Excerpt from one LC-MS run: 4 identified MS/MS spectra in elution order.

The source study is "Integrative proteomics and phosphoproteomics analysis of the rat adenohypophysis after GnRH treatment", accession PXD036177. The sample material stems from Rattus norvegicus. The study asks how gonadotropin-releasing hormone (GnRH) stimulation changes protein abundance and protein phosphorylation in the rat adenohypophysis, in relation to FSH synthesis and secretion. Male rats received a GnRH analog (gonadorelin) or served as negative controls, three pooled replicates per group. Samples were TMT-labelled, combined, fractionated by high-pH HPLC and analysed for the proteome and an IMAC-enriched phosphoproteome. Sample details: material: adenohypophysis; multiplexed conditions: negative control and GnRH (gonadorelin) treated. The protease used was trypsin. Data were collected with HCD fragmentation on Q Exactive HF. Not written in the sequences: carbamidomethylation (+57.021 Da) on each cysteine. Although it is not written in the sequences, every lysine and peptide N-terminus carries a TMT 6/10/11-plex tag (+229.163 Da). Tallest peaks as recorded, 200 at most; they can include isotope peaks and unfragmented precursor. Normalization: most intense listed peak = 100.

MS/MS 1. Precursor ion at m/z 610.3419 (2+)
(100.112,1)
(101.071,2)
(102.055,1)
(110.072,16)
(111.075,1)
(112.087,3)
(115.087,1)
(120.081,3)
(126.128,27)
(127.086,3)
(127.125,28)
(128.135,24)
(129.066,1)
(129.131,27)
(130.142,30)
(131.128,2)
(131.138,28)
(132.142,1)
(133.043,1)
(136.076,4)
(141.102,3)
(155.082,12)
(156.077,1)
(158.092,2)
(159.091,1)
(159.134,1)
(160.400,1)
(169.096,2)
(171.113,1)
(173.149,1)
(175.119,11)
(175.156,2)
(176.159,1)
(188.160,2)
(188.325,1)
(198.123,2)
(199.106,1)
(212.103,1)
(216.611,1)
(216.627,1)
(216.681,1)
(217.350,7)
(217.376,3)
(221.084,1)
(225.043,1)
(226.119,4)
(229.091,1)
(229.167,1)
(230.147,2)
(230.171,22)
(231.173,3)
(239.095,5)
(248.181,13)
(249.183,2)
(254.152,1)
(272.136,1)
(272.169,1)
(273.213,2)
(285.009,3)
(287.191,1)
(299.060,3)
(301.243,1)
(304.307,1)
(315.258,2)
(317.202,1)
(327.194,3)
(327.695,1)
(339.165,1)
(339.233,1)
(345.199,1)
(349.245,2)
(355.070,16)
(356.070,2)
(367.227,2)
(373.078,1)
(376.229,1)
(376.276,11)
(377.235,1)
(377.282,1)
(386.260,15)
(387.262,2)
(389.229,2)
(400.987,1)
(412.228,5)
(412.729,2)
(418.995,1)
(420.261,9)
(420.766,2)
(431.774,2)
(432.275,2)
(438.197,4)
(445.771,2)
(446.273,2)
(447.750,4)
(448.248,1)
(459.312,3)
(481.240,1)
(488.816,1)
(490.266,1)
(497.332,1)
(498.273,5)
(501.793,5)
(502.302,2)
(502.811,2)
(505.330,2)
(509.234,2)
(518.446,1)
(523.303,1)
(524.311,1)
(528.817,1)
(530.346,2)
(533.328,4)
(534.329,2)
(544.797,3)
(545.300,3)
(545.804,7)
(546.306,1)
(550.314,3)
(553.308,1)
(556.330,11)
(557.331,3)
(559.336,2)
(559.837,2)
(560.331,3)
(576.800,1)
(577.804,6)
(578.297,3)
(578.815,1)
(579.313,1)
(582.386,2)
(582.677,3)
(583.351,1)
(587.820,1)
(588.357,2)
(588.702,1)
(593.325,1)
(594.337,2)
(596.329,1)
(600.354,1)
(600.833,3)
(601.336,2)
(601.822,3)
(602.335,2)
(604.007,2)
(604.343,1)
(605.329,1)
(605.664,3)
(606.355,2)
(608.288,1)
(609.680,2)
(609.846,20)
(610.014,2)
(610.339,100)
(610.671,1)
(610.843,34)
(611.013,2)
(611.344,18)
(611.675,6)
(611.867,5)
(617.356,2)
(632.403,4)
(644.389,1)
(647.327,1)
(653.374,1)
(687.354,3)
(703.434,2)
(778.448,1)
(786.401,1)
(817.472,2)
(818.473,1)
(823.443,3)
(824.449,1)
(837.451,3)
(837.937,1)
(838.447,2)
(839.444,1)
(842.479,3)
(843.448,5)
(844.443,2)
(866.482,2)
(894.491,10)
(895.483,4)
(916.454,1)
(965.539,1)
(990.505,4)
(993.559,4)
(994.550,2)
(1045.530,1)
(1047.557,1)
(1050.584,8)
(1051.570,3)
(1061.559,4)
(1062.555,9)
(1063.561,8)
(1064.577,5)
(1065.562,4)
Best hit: FGVVANNNR [0.90]
PTMs: only the fixed ones | Formula: C50[13C]4H87N16[15N]O15 | Mass error: +1.7 ppm | Intensity explained: 46%
Explained peaks: 175.119 y1 +R, 687.354 y6, 843.448 y8 +GV, 533.328 b3 +FGV, 632.403 b4 +V, 703.434 b5 +A, 817.472 b6 +N, 158.092 y1-NH3, 272.136 y2-NH3, 349.245 a1, 505.330 a3, 601.822 precursor-NH3++, 610.339 precursor++, 112.087 immonium R-NH3, 120.081 immonium F, 230.171 tag ion, 126.128 reporter ion, 127.125 reporter ion, 128.135 reporter ion, 129.131 reporter ion, 130.142 reporter ion, 131.138 reporter ion, 132.142 reporter ion isotope, 231.173 tag ion isotope, 534.329 b3 isotope, 610.843 precursor++ isotope, 611.344 precursor++ 2nd isotope, 818.473 b6 isotope, 844.443 y8 isotope

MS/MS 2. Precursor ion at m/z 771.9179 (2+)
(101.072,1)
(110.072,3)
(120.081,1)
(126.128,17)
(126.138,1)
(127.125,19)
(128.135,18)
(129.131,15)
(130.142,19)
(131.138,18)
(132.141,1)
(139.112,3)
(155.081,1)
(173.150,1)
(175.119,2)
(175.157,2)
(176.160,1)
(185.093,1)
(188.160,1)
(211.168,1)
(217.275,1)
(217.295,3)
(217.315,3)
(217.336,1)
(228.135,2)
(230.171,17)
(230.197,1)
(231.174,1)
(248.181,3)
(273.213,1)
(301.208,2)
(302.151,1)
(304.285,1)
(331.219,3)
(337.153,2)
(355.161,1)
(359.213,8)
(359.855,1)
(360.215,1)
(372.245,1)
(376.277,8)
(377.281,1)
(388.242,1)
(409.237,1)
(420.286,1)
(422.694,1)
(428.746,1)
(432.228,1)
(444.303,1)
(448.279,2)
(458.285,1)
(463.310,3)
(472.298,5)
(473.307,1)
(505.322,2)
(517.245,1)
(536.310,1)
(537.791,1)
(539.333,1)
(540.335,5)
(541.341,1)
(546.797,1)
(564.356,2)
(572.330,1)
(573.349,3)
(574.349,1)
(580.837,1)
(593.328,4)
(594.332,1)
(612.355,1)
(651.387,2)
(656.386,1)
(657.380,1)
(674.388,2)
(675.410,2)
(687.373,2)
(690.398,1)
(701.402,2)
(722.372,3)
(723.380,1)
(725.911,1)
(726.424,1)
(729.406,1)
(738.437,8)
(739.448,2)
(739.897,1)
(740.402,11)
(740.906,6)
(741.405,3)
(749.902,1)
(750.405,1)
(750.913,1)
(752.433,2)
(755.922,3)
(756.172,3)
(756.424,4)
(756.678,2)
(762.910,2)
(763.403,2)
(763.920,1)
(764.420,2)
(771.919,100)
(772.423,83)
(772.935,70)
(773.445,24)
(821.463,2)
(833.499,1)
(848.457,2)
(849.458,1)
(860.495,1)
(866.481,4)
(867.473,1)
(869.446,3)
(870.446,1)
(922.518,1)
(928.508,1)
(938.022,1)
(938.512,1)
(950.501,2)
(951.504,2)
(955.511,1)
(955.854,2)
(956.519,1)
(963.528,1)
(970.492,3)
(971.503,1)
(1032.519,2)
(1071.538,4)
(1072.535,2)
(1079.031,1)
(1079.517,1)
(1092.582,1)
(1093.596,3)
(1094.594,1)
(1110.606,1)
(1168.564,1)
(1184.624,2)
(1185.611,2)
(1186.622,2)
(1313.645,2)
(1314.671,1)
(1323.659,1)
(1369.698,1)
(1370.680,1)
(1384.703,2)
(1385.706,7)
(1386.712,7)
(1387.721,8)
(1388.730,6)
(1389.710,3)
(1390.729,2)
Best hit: EITTFEGCK [0.99]
PTMs: only the fixed ones | Formula: C62[13C]8H113N13[15N]2O21S | Mass error: +3.1 ppm | Intensity explained: 56%
Explained peaks: 376.277 y1 +K, 536.310 y2 +C, 593.328 y3 +G, 722.372 y4 +E, 869.446 y5 +F, 970.492 y6 +T, 1071.538 y7 +T, 1184.624 y8 +I, 359.213 b1 +E, 472.298 b2 +I, 573.349 b3 +T, 674.388 b4 +T, 821.463 b5 +F, 950.501 b6 +E, 656.386 b4-H2O, 331.219 a1, 444.303 a2, 762.910 precursor-H2O++, 771.919 precursor++, 120.081 immonium F, 230.171 tag ion, 126.128 reporter ion, 127.125 reporter ion, 128.135 reporter ion, 129.131 reporter ion, 130.142 reporter ion, 131.138 reporter ion, 132.141 reporter ion isotope, 231.174 tag ion isotope, 360.215 b1 isotope, 377.281 y1 isotope, 574.349 b3 isotope, 594.332 y3 isotope, 723.380 y4 isotope, 772.423 precursor++ isotope, 870.446 y5 isotope, 951.504 b6 isotope, 971.503 y6 isotope, 1072.535 y7 isotope

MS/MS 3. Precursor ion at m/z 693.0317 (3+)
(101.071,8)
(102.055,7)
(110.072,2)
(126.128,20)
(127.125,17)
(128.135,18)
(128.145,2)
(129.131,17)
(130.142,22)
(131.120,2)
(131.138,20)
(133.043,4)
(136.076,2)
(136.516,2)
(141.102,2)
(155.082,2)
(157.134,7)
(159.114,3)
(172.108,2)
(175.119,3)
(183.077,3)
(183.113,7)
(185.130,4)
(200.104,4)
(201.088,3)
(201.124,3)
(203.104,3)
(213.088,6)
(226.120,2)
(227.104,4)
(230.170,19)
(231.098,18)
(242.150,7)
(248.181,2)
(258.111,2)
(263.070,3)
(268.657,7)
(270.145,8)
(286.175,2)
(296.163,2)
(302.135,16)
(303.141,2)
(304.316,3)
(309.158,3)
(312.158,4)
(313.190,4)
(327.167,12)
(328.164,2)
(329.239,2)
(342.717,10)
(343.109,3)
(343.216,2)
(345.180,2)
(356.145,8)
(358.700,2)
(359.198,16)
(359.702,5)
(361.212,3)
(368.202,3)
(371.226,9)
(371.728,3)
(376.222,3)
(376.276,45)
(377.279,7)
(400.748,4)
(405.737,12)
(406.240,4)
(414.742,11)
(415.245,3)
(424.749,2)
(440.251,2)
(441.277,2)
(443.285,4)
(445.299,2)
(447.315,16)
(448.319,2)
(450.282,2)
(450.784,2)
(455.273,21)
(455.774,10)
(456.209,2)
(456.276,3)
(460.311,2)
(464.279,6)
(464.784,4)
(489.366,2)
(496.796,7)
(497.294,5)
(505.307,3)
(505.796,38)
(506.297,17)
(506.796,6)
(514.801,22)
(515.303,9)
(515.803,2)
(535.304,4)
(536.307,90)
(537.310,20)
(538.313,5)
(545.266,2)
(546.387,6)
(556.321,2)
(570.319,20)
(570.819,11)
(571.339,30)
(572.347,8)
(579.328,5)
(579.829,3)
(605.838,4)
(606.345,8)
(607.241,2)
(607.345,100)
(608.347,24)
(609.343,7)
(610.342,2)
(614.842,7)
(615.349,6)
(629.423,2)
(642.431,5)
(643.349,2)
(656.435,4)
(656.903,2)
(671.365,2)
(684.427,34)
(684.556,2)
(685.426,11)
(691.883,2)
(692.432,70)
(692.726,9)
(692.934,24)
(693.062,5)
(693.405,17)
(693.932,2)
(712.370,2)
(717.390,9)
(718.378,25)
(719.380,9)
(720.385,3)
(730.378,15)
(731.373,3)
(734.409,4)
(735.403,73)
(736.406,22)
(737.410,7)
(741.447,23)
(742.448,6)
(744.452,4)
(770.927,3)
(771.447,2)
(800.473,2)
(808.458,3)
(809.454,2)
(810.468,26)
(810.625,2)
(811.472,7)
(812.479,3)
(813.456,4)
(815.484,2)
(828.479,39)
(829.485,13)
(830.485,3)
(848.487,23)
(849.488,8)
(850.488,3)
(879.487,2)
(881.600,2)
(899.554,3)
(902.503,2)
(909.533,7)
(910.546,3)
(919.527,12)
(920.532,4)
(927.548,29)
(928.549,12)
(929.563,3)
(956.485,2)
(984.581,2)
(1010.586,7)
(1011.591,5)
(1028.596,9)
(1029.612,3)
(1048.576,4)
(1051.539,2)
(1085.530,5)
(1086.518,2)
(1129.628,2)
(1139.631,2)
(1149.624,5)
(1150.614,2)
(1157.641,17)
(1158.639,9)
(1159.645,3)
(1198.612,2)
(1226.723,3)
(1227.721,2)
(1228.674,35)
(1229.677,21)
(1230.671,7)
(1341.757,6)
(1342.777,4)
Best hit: MPNASPEELADM(+15.99)VAK [0.90]
PTMs: oxidation on M12 | Formula: C83[13C]8H151N19[15N]2O29S2 | Mass error: +4.6 ppm | Intensity explained: 15%
Explained peaks: 376.276 y1 +K, 447.315 y2 +A, 546.387 y3 +V, 808.458 y5 +DM(+15.99), 879.487 y6 +A, 440.251 y6++, 496.796 y7++ +L, 361.212 b1 +M, 643.349 b4 +PNA, 730.378 b5 +S, 956.485 b7 +PE, 1085.530 b8 +E, 1198.612 b9 +L, 629.423 y4-CH4SO, 744.452 y5-CH4SO, 712.370 b5-H2O, 102.055 immonium E, 230.170 tag ion, 126.128 reporter ion, 127.125 reporter ion, 128.135 reporter ion, 129.131 reporter ion, 130.142 reporter ion, 131.138 reporter ion, 377.279 y1 isotope, 448.319 y2 isotope, 497.294 y7++ isotope

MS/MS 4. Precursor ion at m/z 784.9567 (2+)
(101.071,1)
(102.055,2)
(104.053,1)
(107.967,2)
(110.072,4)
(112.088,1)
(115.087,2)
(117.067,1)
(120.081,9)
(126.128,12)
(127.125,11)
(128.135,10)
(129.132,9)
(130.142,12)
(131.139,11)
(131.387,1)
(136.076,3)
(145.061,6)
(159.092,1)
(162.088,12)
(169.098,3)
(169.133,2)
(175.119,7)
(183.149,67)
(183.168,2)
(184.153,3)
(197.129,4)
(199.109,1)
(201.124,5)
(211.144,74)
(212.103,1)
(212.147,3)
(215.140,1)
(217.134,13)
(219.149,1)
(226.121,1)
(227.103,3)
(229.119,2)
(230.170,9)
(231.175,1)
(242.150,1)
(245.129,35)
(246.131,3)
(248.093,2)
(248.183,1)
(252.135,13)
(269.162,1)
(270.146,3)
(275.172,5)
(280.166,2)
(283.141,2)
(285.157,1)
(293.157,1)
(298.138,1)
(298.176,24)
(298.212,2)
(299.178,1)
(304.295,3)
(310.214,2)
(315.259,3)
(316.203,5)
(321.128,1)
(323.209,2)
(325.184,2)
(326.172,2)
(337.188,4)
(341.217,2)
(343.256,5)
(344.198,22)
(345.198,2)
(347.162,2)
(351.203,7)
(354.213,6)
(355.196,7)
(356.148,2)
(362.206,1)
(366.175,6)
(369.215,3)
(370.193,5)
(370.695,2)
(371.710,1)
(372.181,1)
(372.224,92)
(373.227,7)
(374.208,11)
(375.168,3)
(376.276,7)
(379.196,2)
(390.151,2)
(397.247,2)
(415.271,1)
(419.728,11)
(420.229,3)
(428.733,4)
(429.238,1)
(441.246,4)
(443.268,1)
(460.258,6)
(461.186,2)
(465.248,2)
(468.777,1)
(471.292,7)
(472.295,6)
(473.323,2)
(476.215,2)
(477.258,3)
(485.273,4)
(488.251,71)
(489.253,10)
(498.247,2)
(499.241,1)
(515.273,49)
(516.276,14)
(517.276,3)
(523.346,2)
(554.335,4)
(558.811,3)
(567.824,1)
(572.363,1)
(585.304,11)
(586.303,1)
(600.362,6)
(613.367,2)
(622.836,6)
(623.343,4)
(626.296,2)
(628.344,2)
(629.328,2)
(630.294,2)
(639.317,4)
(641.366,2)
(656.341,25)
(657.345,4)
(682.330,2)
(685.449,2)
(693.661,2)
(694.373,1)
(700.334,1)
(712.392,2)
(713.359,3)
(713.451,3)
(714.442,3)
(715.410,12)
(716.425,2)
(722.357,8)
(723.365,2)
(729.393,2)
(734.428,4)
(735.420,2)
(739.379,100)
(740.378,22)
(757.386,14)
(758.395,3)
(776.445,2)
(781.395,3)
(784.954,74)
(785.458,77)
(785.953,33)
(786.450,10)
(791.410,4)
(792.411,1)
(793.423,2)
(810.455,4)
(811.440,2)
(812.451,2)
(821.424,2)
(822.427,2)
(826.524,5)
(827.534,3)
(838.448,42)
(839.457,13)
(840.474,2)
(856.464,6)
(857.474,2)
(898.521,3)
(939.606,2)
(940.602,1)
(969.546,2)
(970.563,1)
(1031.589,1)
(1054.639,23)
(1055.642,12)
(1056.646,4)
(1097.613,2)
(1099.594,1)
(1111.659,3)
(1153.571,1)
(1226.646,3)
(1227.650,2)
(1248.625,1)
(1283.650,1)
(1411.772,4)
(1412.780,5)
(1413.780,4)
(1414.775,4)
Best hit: LEQLLLDGPWR [0.99]
PTMs: only the fixed ones | Formula: C70[13C]4H118N17[15N]O19 | Mass error: +4.0 ppm | Intensity explained: 35%
Explained peaks: 175.119 y1 +R, 515.273 y4 +GPW, 630.294 y5 +D, 856.464 y7 +LL, 428.733 y7++, 969.546 y8 +L, 485.273 y8++, 1097.613 y9 +Q, 1226.646 y10 +E, 343.256 b1 +L, 600.362 b3 +EQ, 713.451 b4 +L, 826.524 b5 +L, 939.606 b6 +L, 1054.639 b7 +D, 1111.659 b8 +G, 498.247 y4-NH3, 838.448 y7-H2O, 419.728 y7-H2O++, 315.259 a1, 572.363 a3, 685.449 a4, 776.445 precursor-NH3++, 784.954 precursor++, 101.071 immonium Q, 102.055 immonium E, 112.088 immonium R-NH3, 159.092 immonium W, 230.170 tag ion, 126.128 reporter ion, 127.125 reporter ion, 128.135 reporter ion, 129.132 reporter ion, 130.142 reporter ion, 131.139 reporter ion, 231.175 tag ion isotope, 420.229 y7-H2O++ isotope, 429.238 y7++ isotope, 516.276 y4 isotope, 517.276 y4 2nd isotope, 785.458 precursor++ isotope, 785.953 precursor++ 2nd isotope, 786.450 precursor++ 3rd isotope, 827.534 b5 isotope, 839.457 y7-H2O isotope, 857.474 y7 isotope, 940.602 b6 isotope, 1055.642 b7 isotope, 1056.646 b7 2nd isotope, 1227.650 y10 isotope